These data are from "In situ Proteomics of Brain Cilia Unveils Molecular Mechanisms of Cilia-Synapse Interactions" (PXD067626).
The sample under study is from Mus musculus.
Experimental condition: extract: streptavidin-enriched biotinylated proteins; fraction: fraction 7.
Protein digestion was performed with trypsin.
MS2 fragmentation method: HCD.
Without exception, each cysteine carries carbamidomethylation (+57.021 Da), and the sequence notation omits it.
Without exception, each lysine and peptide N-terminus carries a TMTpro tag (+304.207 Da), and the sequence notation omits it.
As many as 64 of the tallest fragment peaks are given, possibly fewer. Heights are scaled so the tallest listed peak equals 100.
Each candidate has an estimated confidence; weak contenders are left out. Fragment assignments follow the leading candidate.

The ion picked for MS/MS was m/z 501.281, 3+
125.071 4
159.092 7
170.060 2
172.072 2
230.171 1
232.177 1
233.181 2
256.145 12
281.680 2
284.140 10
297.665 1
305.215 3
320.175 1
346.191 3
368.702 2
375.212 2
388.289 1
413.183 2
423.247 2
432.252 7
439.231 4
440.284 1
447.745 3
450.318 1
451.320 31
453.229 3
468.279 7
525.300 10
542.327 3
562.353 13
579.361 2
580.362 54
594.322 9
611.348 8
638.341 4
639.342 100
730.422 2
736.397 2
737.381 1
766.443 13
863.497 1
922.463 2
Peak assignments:
159.092 → imm. W
172.072 → internal GN
256.145 → internal PW-CO
281.680 → y2-H2O^2+
284.140 → internal PW
305.215 → tag ion
375.212 → y3-NH3^2+
413.183 → internal PWE
423.247 → y4-H2O^2+
432.252 → y4^2+
440.284 → a1
451.320 → y1
468.279 → b1
525.300 → b2
562.353 → y2-H2O
580.362 → y2
611.348 → a3
639.342 → b3
736.397 → b4
766.443 → y3
863.497 → y4
Putative peptide: YGNPWEK, near certain, 99%
PTMs: only the fixed ones; Monoisotopic mass: 1500.8222 Da; Intensity explained: 84%; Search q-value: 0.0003; Neutral mass: 1500.821 Da; Order not shown by the fragments: none